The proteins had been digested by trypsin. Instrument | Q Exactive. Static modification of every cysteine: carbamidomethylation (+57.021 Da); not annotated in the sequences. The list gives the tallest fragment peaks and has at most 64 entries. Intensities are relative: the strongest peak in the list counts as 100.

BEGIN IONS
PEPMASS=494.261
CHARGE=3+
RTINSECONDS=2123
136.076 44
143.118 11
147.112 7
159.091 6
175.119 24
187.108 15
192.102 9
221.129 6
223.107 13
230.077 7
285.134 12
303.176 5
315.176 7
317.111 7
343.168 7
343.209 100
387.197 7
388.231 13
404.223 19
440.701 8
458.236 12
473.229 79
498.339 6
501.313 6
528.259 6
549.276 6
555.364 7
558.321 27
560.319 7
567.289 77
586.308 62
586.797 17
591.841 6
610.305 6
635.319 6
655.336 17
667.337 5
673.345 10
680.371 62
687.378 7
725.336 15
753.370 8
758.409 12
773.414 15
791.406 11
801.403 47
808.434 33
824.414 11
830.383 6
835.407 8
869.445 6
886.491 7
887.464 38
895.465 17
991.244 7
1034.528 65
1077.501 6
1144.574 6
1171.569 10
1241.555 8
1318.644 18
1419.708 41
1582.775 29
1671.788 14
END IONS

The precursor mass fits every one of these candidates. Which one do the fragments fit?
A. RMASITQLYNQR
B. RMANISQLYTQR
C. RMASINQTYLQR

The answer is RMANISQLYTQR, option B. Per candidate, the matched b and y ions number 2 for A, 11 for B and 6 for C.

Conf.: near certain
Peak labels: y1+ (175.119), y2+ (303.176), y3+ (404.223), y4+ (567.289), y5+ (680.371), y6+ (808.434), y7+ (895.465), b4+ (473.229), b5+ (586.308), b6+ (673.345), b7+ (801.403), y3-NH3+ (387.197), y4-H2O+ (549.276), y6-NH3+ (791.406), b6-H2O+ (655.336), a5+ (558.321), Imm-Y (136.076)
Likely interfering peptide: AGGDSYTFHFEATKDPAR (4+), giving y3+ (343.209), y4+ (458.236), y6+ (687.378), y9+ (1034.528), y12+ (1419.708), y13+ (1582.775)